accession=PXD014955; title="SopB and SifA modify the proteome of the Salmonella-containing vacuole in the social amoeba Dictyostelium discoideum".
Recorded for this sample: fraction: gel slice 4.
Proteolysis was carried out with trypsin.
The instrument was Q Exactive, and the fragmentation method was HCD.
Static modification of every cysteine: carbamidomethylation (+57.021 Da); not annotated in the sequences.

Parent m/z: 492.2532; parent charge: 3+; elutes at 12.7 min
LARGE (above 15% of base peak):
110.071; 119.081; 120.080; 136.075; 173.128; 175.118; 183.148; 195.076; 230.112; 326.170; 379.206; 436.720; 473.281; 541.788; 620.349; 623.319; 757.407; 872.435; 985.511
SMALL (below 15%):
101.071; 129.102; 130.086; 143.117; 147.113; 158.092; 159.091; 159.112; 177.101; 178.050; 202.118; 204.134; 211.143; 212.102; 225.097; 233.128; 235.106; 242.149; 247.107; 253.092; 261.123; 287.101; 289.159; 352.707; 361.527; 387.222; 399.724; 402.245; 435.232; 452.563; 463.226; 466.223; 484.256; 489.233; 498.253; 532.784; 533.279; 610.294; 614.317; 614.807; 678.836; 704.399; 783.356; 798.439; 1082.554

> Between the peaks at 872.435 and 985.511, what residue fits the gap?
Observed 113.076, residue mass 113.084, matched to leucine or isoleucine (L/I).

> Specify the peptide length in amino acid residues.
12 residues.

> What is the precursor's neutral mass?
The expression (m/z − 1.00728) × 3 evaluates to 1473.738 Da.

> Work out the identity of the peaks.
101.071 (Q immonium), 110.071 (H immonium), 120.080 (F immonium), 136.075 (Y immonium), 158.092 (y1-17), 175.118 (y1), 183.148 (internal PI-28), 202.118 (a2), 211.143 (internal PI), 212.102 (b2-18), 225.097 (internal DH-28), 230.112 (b2), 233.128 (internal YP-28), 253.092 (internal DH), 261.123 (internal YP), 289.159 (y2), 326.170 (internal PID), 361.527 (y9^3), 379.206 (y6^2), 402.245 (y3), 436.720 (y7^2), 463.226 (internal PIDH), 473.281 (y4), 484.256 (y8-18^2), 489.233 (internal YPID), 532.784 (y9-18^2), 533.279 (y9-17^2), 541.788 (y9^2), 610.294 (internal PIDHF), 614.317 (y10-18^2), 614.807 (y10-17^2), 620.349 (y5), 623.319 (y10^2), 678.836 (y11-17^2), 757.407 (y6), 872.435 (y7), 985.511 (y8)

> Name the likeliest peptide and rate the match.
#1 TQYPIDHFALNR - confident